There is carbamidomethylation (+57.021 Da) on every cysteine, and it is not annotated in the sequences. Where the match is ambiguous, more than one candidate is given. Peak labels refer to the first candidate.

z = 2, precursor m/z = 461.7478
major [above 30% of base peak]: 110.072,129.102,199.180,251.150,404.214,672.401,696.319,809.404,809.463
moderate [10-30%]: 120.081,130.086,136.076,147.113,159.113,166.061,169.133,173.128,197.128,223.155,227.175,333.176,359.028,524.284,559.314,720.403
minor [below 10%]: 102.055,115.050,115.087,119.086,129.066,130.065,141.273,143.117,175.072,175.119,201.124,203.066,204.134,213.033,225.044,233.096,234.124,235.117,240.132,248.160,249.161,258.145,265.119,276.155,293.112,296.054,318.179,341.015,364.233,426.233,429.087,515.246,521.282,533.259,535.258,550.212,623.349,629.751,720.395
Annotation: 147.113: y1 | 276.155: y2 | 333.176: y3 | 404.214: y4 | 533.259: y5 | 696.319: y6 | 809.404: y7 | 227.175: b2 | 129.102: y1-H2O | 130.086: y1-NH3 | 258.145: y2-H2O | 515.246: y5-H2O | 199.180: a2 | 102.055: imm E | 136.076: imm Y
Peptide candidates: {"ILYEAGEK": "very high"}
Mods: none
Molecular formula: C42H67N9O14
Calculated monoisotopic mass: 921.4807 Da
Error: +0.3 ppm
Matched intensity: 44%
Cleavages seen: 7 of 7
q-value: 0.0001
Protein: Annexin (anxa3b, A8E5E5)
Residues: 197-204

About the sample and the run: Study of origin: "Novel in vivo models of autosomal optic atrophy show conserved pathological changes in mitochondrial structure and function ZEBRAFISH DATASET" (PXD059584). Source species: Danio rerio. Experimental condition: material: larval heads. The protease here was trypsin. Instrument | Q Exactive. The software merged each recognised isotope cluster into one peak at charge 1.